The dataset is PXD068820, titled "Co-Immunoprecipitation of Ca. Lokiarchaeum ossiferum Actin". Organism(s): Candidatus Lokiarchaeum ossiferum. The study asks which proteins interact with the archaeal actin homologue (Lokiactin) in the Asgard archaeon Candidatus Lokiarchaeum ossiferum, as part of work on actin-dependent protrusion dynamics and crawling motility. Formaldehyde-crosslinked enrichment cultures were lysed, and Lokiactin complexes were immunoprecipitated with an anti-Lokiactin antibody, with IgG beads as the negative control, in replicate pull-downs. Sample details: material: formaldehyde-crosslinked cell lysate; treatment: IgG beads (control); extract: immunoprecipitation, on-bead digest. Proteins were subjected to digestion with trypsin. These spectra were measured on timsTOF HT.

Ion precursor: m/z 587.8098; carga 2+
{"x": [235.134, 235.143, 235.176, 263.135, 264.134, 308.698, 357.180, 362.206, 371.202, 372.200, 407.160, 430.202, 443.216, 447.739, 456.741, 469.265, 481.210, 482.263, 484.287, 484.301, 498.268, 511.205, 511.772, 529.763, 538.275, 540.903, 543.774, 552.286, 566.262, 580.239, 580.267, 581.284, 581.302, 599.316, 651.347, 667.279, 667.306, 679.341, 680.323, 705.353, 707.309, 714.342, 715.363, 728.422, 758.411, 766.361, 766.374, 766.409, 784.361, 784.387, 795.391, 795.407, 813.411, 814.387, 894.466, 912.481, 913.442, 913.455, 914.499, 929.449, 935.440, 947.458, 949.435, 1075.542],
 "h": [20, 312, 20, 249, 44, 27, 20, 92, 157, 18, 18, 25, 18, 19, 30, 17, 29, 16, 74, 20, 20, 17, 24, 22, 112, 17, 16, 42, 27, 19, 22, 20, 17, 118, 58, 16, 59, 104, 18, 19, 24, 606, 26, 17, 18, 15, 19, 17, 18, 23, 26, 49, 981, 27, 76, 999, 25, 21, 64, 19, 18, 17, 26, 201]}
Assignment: VYVVDDLHSK
Estimated confidence: firm
Modifications: none
Molecular formula: C53H83N13O17
Matched intensity: 78%
Backbone bonds with an ion: 7 of 9
Protein match: Phospholipase D-like domain-containing protein (NEF87_000212, A0ABY6HNF3)
Location: 86-95
Protein's organism: Candidatus Lokiarchaeum
Peak annotations: 912.481 = y8, 813.411 = y7, 714.342 = y6, 235.143 = a2, 263.135 = b2, 1075.542 = y9, 371.202 = y3, 599.316 = y5, 538.275 = y9++, 362.206 = b3, 894.466 = y8-H2O, 484.287 = y4, 795.407 = y7-H2O, 456.741 = y8++, 529.763 = y9-NH3++, 447.739 = y8-H2O++, 443.216 = int VDDL, 581.302 = y5-H2O